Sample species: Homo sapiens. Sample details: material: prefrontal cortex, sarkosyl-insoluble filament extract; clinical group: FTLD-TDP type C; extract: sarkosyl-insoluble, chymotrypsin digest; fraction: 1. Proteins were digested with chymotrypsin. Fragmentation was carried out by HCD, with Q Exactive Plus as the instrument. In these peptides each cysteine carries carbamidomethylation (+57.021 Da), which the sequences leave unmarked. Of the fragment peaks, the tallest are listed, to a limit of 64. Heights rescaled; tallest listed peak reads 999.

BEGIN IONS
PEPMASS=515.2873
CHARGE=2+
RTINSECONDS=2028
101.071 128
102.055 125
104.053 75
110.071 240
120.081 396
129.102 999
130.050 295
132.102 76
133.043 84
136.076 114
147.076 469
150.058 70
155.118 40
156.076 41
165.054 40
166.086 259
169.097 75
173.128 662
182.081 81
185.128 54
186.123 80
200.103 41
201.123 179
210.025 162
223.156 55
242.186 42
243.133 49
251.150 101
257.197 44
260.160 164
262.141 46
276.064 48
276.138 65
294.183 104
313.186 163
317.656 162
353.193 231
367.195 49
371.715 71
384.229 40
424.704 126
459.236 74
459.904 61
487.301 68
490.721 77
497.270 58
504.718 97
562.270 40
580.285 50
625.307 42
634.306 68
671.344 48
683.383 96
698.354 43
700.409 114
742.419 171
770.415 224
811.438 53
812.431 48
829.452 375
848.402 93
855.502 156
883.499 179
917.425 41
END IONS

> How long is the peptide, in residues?
9 residues in total.

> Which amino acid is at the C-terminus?
Q (glutamine).

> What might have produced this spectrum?
* SLEQRGVLQ 0.99

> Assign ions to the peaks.
101.071 is immonium Q; 102.055 is immonium E; 130.050 is y1-NH3; 147.076 is y1; 173.128 is a2; 201.123 is b2; 243.133 is y2-NH3; 260.160 is y2; 671.344 is b6; 683.383 is y6-NH3; 700.409 is y6; 742.419 is a7; 770.415 is b7; 811.438 is y7-H2O; 812.431 is y7-NH3; 829.452 is y7; 855.502 is a8; 883.499 is b8

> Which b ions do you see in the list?
b2, b6, b7 and b8.

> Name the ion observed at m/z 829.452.
m/z 829.452: y7, the last 7 residues (EQRGVLQ), charge 1+.